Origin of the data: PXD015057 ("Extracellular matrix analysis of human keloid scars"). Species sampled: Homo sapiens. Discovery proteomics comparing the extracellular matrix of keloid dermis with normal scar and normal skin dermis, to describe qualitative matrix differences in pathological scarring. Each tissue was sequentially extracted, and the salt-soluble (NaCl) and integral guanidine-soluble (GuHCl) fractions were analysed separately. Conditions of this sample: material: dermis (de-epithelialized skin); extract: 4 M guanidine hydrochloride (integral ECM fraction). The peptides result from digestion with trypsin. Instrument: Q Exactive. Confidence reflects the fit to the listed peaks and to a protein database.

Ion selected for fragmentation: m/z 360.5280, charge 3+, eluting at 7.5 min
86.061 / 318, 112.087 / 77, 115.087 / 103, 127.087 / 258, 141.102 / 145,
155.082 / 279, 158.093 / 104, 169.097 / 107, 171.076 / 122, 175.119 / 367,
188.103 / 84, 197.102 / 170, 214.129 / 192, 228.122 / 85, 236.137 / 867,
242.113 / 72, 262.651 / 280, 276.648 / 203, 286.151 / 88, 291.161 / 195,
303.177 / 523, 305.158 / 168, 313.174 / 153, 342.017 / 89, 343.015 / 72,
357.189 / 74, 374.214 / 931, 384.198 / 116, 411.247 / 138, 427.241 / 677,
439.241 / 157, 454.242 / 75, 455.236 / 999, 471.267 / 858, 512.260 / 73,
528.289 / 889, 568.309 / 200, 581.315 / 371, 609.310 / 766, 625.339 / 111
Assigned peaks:
  175.119 y1 +R
  303.177 y3 +GA
  374.214 y4 +A
  471.267 y5 +P
  236.137 y5 2+
  528.289 y6 +G
  625.339 y7 +P
  313.174 y7 2+
  214.129 b2 +GR
  384.198 b4 +P(+15.99)G
  455.236 b5 +A
  228.122 b5 2+
  276.648 b6 2+ +P
  609.310 b7 +G
  305.158 b7 2+
  158.093 y1-NH3
  286.151 y3-NH3
  357.189 y4-NH3
  454.242 y5-NH3
  197.102 b2-NH3
  427.241 a5
  581.315 a7
  127.087 int. PG-CO
  141.102 int. AP-CO
  155.082 int. PG
  169.097 int. AP
  171.076 int. P(+15.99)G
  242.113 int. P(+15.99)GA
  112.087 imm(R-NH3)
First choice: GRP(+15.99)GAPGPAGAR
Conf.: 75%